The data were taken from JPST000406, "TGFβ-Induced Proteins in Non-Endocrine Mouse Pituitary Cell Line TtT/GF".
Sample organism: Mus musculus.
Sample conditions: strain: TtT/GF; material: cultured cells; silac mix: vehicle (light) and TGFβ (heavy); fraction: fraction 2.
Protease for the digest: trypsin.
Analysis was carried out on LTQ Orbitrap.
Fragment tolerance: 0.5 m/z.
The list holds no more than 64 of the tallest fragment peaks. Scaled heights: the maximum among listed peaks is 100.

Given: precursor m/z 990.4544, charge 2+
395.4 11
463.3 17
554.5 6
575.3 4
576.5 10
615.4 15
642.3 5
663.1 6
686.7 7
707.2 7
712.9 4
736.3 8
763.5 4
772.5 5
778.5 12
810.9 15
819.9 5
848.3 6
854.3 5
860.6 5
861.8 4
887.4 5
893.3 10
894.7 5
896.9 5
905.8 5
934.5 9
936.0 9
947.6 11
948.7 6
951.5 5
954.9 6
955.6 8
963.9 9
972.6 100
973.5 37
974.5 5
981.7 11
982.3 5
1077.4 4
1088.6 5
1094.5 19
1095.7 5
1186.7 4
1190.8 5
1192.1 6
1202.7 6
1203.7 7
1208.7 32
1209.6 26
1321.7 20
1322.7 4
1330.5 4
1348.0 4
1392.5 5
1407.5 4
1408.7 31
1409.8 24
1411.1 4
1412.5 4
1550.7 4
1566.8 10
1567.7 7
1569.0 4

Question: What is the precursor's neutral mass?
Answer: Evaluating 2 × (m/z − 1.00728) gives 1978.894 Da.

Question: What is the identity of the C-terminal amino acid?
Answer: Lysine, written K.

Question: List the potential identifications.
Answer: IGGDAGTSLNSNDYGYGGQK(+6) [0.99]

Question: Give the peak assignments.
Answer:
395.4 → y4
615.4 → y6
778.5 → y7
893.3 → y8
1094.5 → y10
1208.7 → y11
1321.7 → y12
1408.7 → y13
1566.8 → y15
772.5 → b9
1202.7 → b13
642.3 → b8-NH3
955.6 → b11-H2O
981.7 → precursor-H2O++
1095.7 → y10 13C
1209.6 → y11 13C
1322.7 → y12 13C
1409.8 → y13 13C

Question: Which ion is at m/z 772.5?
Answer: m/z 772.5 is labelled b9, which refers to the first 9 residues (IGGDAGTSL), charge 1+.

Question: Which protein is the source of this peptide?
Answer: Far upstream element-binding protein 1 (Fubp1, Q91WJ8), residues 41 to 60.

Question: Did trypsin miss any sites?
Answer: Zero missed sites.

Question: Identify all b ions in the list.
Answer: b9 and b13.